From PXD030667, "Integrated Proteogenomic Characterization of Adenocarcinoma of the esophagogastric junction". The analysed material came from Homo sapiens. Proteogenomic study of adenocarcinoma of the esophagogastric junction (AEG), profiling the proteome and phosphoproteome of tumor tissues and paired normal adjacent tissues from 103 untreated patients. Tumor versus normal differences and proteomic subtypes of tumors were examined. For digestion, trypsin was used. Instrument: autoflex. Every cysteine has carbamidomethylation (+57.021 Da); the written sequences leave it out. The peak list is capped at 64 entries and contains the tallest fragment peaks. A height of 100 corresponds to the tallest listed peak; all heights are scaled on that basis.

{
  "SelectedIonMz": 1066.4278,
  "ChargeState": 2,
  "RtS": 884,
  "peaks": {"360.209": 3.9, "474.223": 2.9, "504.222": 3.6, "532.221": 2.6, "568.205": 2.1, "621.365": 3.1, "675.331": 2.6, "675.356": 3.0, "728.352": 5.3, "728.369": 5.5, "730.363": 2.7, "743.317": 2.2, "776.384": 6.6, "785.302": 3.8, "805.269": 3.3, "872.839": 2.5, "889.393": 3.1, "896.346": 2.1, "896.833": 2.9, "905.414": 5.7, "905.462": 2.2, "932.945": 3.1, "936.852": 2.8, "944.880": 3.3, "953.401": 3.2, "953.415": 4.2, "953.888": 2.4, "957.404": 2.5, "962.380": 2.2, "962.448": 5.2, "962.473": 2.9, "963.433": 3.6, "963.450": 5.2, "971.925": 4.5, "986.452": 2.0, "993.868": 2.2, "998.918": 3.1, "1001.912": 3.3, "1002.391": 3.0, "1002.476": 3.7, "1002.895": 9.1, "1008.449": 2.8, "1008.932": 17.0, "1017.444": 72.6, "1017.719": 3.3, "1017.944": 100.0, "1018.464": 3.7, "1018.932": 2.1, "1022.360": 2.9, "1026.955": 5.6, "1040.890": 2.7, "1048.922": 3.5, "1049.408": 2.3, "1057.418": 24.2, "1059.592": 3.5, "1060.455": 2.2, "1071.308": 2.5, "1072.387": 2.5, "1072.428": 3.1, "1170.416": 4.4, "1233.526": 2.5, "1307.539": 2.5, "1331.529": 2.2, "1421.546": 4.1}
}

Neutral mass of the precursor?
2130.841 Da, calculated as (m/z − 1.00728) × 2.

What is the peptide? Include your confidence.
EVLRDDCS(ph)DGETREENK [very strong, 99%]

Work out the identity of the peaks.
675.331	y5
728.352	b6
776.384	y6
905.414	y7
957.404	b8-98
962.448	y8
963.450	y8 13C
1001.912	y16^2
1017.444	parent-98^2
1017.944	parent-98^2 13C
1057.418	parent-18^2
1060.455	y9-17
1072.428	b9-98
1170.416	b9
1421.546	y12-98

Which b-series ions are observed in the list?
b6 and b9.

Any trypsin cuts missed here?
The missed-cleavage count is 2, with no cut after R4 and R13.

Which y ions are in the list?
y5, y6, y7, y8 and y16.